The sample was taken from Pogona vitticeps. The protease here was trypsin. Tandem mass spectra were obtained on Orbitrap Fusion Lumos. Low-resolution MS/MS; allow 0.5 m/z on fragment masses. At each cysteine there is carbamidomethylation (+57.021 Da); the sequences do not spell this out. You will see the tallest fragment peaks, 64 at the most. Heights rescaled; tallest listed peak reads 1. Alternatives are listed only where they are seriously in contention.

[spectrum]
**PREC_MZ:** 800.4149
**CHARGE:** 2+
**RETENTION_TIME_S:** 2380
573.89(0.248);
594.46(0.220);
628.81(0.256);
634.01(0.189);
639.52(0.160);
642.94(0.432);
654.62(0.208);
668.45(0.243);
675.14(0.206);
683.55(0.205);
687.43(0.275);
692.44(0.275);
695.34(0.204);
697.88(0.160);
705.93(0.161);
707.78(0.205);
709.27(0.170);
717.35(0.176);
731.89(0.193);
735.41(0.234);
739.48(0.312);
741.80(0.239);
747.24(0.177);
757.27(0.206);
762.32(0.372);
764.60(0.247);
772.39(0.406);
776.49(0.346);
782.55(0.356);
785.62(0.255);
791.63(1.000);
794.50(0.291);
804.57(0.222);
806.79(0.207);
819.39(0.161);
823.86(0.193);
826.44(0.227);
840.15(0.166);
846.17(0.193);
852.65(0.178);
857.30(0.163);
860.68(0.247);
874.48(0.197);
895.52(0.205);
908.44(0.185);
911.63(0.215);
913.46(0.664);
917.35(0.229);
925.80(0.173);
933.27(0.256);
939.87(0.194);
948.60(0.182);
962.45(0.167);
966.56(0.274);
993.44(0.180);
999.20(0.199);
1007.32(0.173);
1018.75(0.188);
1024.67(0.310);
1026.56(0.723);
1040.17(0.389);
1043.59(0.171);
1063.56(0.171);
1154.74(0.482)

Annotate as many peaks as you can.
- 739.48: y6
- 826.44: y7
- 913.46: y8
- 1026.56: y9
- 1154.74: y10
- 692.44: y12^2
- 687.43: b6
- 948.60: b9
- 895.52: y8-18
- 1043.59: b10-18
- 791.63: parent-18^2

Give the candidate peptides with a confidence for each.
{"ESTQKISSSLYQTK": "99%"}

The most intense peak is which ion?
That peak, m/z 791.63, is parent-18^2: the whole peptide after loss of water.

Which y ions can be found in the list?
y6, y7, y8, y9, y10 and y12.

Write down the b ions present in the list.
b6 and b9.

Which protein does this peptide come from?
Synaptopodin-2 isoform X1 (SYNPO2, A0A6J0SQE1), residues 536 to 549.